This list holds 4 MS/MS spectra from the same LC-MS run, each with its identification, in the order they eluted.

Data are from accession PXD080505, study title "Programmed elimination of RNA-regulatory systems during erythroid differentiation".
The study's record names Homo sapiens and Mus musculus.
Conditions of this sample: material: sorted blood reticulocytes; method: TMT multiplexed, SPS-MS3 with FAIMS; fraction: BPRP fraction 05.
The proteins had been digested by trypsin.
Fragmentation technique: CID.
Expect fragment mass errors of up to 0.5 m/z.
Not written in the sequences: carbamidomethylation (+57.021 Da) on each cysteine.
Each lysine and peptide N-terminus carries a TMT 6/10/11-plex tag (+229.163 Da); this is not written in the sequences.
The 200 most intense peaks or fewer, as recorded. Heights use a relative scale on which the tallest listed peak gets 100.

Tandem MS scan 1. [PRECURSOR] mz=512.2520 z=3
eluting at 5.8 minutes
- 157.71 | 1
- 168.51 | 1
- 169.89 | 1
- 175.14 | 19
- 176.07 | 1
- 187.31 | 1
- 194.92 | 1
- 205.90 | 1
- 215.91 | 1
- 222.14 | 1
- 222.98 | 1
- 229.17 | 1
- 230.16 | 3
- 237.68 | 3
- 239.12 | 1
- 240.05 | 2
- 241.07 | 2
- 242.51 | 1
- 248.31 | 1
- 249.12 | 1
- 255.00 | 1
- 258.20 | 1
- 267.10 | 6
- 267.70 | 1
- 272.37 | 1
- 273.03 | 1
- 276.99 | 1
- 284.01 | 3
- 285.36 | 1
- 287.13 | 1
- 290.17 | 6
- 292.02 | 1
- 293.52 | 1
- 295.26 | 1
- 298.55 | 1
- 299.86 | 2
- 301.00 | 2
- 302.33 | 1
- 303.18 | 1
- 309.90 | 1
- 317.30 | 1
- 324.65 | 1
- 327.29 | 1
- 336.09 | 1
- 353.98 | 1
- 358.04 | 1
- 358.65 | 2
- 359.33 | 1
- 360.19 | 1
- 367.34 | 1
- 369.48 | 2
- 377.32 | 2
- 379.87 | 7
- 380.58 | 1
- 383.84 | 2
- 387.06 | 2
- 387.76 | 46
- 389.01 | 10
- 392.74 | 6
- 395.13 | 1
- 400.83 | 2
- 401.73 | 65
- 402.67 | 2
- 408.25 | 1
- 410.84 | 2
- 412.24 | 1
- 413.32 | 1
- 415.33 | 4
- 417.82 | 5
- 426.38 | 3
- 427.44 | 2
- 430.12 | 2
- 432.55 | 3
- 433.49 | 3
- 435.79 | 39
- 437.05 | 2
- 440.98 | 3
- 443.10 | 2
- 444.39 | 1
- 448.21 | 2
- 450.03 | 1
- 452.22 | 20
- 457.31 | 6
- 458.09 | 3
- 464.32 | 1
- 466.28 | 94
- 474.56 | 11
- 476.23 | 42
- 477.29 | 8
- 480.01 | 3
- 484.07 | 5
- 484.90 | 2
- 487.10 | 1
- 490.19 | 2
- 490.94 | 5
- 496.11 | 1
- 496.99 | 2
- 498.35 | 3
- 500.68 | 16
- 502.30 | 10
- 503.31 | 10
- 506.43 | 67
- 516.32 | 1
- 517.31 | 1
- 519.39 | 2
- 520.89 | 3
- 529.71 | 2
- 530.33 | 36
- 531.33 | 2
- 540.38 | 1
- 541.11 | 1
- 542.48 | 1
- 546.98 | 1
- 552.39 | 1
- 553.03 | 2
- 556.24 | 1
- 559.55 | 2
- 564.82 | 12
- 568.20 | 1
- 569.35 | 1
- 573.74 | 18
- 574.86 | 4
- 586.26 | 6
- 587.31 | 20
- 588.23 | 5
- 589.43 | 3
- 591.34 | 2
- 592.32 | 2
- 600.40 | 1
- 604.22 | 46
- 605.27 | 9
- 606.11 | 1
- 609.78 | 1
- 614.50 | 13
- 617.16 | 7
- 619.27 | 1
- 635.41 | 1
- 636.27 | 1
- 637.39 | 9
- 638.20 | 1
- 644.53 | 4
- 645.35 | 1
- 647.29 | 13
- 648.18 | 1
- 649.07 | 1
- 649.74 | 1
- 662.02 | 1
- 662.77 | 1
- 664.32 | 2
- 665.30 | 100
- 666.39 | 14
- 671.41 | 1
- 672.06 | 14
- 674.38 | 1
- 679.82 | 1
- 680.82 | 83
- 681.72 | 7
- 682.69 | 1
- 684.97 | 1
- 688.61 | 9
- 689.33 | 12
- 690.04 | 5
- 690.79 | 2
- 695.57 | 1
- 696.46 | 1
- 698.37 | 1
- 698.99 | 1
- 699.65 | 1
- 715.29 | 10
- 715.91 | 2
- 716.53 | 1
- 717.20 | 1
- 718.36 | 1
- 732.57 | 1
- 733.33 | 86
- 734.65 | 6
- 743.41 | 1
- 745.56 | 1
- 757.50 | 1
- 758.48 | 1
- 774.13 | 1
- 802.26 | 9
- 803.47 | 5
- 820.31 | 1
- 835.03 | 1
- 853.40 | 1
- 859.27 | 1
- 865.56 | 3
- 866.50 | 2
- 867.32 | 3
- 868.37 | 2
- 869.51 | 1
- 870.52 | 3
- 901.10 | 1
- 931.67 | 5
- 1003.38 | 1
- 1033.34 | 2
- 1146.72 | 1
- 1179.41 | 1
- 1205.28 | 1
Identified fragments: y1 at 175.14, y2 at 290.17, y4 at 476.23, y5 at 604.22, y6 at 733.33, y7 at 870.52, y7++ at 435.79, b2 at 415.33, b3 at 502.30, b4 at 665.30, b5 at 802.26, b5++ at 401.73, b6++ at 466.28, b7++ at 530.33, b8++ at 573.74, b10++ at 680.82, y5-H2O at 586.26, y5-NH3 at 587.31, y6-H2O at 715.29, b4-H2O at 647.29, b8-H2O++ at 564.82, b9-H2O++ at 614.50, b10-H2O++ at 672.06, a4 at 637.39, parent-H2O+++ at 506.43, y4 M+1 at 477.29, y5-NH3 M+1 at 588.23, y5 M+1 at 605.27, b4-H2O M+1 at 648.18, b4 M+1 at 666.39
Putative peptide: QGSYHEQSVDR
Certainty: 99%
Modifications: only the fixed ones; Precursor error: -2.1 ppm; Explained intensity: 68%; Residues the ladder does not order: Q1-G2

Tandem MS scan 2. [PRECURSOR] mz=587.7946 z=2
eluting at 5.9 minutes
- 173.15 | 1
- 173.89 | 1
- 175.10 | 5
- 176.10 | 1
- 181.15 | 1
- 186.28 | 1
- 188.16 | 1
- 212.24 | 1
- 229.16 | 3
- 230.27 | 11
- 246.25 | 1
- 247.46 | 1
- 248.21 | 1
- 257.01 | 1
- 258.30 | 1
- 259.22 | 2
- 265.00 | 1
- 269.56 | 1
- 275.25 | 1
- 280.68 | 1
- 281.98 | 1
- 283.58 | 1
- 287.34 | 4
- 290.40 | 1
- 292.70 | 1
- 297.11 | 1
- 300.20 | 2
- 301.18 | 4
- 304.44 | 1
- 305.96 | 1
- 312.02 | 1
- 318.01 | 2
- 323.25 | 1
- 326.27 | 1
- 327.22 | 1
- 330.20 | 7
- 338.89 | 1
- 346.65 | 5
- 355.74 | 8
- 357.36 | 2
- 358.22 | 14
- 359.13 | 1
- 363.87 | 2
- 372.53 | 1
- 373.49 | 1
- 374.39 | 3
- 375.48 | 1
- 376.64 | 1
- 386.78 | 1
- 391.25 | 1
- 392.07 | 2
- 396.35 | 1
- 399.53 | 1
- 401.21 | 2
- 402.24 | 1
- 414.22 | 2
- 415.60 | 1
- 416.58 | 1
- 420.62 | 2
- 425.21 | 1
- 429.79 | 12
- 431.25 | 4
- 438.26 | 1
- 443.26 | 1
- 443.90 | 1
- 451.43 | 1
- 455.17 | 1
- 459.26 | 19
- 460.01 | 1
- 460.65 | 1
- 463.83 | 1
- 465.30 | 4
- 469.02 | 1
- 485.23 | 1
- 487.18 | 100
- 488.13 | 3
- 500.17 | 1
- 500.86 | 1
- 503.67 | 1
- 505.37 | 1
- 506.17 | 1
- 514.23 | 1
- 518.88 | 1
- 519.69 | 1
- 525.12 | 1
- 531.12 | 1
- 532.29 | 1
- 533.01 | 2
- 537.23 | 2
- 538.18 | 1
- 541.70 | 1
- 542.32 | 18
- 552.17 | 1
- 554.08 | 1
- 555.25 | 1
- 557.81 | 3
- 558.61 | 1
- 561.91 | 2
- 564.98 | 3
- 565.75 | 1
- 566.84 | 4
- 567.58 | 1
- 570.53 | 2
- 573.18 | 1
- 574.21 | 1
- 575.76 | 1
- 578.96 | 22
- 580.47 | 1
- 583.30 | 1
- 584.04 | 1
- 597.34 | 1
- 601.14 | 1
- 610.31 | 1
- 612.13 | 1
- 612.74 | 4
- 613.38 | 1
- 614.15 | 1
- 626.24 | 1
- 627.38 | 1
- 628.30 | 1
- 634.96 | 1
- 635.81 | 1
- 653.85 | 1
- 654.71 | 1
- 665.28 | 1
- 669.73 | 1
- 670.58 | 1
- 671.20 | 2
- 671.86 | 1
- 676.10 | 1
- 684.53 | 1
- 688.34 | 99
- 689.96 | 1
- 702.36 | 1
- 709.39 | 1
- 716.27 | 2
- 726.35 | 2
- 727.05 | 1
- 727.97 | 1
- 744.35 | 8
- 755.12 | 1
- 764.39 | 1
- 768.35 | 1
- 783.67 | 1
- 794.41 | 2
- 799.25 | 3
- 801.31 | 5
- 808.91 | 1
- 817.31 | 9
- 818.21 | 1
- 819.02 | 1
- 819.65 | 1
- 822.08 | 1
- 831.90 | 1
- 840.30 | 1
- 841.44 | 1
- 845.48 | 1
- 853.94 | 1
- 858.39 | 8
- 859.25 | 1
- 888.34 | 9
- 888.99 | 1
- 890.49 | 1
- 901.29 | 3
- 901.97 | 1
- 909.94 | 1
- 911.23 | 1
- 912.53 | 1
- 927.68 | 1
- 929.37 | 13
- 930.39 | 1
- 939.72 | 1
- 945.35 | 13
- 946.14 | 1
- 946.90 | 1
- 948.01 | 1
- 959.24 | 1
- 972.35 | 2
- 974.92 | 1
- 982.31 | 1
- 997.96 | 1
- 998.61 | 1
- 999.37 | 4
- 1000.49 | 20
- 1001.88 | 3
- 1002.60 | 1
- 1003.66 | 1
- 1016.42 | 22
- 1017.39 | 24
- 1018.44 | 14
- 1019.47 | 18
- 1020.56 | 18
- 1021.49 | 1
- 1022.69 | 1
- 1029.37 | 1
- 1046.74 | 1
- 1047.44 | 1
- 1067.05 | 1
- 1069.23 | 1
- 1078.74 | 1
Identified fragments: y1 at 175.10, y5 at 431.25, y7 at 688.34, y8 at 817.31, y9 at 888.34, b2 at 358.22, b3 at 487.18, b5 at 744.35, b6 at 801.31, b7 at 858.39, b8 at 929.37, b9 at 1000.49, y2-NH3 at 229.16, y3-NH3 at 300.20, y7-NH3 at 671.20, y8-H2O at 799.25, b5-H2O at 726.35, a2 at 330.20, a3 at 459.26, parent-H2O++ at 578.96, b2 M+1 at 359.13, b3 M+1 at 488.13, y8 M+1 at 818.21, b7 M+1 at 859.25, b8 M+1 at 930.39
Putative peptide: GAEPCGGAAR
Certainty: 99%
Modifications: only the fixed ones; Precursor error: -1.4 ppm; Explained intensity: 54%; Residues the ladder does not order: P4-C5

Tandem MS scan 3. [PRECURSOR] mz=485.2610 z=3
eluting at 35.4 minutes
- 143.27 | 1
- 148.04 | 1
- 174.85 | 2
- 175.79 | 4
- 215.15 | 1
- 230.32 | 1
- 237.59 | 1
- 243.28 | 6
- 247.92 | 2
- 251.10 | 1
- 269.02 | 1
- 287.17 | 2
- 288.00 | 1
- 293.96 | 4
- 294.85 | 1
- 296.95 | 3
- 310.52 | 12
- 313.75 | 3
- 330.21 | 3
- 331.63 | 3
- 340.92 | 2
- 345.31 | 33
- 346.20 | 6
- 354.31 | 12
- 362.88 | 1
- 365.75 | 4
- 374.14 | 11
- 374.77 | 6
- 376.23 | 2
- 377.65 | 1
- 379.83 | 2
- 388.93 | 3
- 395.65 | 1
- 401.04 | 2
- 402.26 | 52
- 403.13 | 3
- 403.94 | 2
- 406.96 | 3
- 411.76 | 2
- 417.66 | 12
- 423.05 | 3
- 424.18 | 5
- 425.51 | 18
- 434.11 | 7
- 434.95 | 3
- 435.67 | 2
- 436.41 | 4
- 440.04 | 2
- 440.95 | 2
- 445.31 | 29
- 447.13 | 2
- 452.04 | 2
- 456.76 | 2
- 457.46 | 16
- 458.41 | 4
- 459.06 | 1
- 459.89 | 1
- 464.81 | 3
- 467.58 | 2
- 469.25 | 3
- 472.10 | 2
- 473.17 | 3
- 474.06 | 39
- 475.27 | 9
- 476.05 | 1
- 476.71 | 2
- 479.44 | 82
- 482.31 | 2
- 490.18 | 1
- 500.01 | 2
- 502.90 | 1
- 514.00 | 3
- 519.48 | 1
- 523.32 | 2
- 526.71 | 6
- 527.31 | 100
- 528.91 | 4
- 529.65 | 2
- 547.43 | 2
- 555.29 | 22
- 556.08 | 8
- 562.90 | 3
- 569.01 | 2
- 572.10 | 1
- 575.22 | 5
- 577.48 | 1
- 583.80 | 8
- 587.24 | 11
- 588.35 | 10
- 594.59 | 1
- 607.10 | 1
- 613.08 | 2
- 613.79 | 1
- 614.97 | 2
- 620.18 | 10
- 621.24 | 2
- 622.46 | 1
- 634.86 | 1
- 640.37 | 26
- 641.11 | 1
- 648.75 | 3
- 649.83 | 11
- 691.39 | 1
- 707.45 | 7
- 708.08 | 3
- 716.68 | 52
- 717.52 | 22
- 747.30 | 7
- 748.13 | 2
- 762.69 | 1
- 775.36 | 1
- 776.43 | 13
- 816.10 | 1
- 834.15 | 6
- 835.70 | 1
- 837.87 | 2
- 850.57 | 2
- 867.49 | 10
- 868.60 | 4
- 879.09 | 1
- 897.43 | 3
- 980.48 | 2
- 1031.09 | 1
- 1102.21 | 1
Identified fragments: y3 at 345.31, y4 at 474.06, y5 at 587.24, y6 at 747.30, y6++ at 374.14, y7++ at 417.66, b2 at 457.46, b3 at 620.18, b4 at 707.45, b4++ at 354.31, b5 at 867.49, b7++ at 555.29, b8++ at 583.80, b9++ at 640.37, b5-H2O++ at 425.51, a1 at 330.21, parent-H2O+++ at 479.44, b2 M+1 at 458.41, b3 M+1 at 621.24, y6 M+1 at 748.13, b5 M+1 at 868.60
Putative peptide: QVYSCLEGLR
Certainty: 99%
Modifications: only the fixed ones; Precursor error: +0.9 ppm; Explained intensity: 40%; Residues the ladder does not order: Q1-V2

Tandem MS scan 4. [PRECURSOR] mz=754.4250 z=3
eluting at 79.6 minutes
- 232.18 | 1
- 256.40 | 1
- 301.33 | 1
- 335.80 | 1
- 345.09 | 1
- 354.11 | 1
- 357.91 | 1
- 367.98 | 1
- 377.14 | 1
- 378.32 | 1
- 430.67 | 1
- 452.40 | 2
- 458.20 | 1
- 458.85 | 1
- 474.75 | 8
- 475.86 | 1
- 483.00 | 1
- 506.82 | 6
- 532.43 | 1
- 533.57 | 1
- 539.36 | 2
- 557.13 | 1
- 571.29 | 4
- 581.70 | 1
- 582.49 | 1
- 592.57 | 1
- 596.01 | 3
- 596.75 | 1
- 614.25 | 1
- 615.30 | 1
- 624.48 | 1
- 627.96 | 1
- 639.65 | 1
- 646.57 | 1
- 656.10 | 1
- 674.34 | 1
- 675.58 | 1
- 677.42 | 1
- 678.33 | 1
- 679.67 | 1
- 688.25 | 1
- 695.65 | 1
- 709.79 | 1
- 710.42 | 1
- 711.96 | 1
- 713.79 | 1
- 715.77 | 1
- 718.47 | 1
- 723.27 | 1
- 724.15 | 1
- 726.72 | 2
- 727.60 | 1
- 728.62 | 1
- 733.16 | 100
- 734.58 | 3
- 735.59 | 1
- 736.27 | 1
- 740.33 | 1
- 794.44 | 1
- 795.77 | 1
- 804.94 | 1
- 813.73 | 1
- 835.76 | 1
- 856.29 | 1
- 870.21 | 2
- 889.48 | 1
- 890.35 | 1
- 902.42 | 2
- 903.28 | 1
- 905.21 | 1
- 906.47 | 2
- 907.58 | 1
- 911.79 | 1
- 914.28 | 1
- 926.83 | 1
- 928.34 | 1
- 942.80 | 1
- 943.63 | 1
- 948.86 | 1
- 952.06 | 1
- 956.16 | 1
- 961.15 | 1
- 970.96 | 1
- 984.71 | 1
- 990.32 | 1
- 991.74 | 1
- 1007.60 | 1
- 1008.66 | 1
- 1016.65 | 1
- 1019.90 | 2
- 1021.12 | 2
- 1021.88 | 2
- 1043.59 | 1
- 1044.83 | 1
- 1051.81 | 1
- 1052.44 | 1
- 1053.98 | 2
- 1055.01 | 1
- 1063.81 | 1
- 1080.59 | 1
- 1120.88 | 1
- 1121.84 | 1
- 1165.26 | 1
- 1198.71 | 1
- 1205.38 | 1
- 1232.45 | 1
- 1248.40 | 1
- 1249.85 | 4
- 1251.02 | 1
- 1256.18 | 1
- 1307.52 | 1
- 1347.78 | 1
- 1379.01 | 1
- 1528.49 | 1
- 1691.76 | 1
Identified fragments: y11 at 1249.85, b4++ at 506.82, y11 M+1 at 1251.02
Putative peptide: M(+15.99)KYDEITATYLLLGR
Certainty: 90%
Modifications: oxidation on M1; Precursor error: -0.5 ppm; Explained intensity: 6%; Residues the ladder does not order: M1-D4, E5-R15